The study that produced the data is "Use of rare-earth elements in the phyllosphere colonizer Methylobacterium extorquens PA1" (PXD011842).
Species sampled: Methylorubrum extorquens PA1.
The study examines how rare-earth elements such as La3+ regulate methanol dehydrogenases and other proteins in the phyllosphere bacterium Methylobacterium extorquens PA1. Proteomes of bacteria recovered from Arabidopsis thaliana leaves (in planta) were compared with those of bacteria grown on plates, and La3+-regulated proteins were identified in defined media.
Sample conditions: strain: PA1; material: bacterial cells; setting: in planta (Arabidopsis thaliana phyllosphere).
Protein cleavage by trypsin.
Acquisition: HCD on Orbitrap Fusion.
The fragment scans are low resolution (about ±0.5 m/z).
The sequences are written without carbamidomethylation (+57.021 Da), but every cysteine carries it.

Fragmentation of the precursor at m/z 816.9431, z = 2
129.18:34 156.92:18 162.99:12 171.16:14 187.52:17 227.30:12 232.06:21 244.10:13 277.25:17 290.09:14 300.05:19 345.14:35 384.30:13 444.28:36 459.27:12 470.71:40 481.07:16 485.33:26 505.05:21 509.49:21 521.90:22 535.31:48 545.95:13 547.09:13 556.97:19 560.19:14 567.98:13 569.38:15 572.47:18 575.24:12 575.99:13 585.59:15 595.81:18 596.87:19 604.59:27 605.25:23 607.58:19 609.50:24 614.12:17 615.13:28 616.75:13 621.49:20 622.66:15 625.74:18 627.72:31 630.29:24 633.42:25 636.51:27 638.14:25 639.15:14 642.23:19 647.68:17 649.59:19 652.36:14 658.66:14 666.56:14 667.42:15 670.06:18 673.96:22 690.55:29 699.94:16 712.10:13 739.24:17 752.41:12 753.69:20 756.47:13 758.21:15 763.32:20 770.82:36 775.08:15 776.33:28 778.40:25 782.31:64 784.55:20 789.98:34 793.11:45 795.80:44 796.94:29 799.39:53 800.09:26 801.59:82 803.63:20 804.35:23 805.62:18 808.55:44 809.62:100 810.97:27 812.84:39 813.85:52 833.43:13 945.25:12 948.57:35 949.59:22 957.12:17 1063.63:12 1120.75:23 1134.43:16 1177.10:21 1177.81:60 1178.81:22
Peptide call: GVLGEGGDFPLFVLGR
Posterior probability: 0.90
PTMs: none | Calculated mass: 1631.8671 Da | Precursor mass error: +2.8 ppm | Matched intensity: 17% | Bonds covered: 8 of 15 | Neutral mass: 1631.872 Da | Order not shown by the fragments: G1-E5, P10-F12, G15-R16
Identified fragments:
ion	m/z
y2	232.06
y3	345.14
y4	444.28
y7	801.59
y8	948.57
y9	1063.63
y10	1120.75
y11	1177.81
a2	129.18
a6	485.33
y8+i	949.59
y11+i	1178.81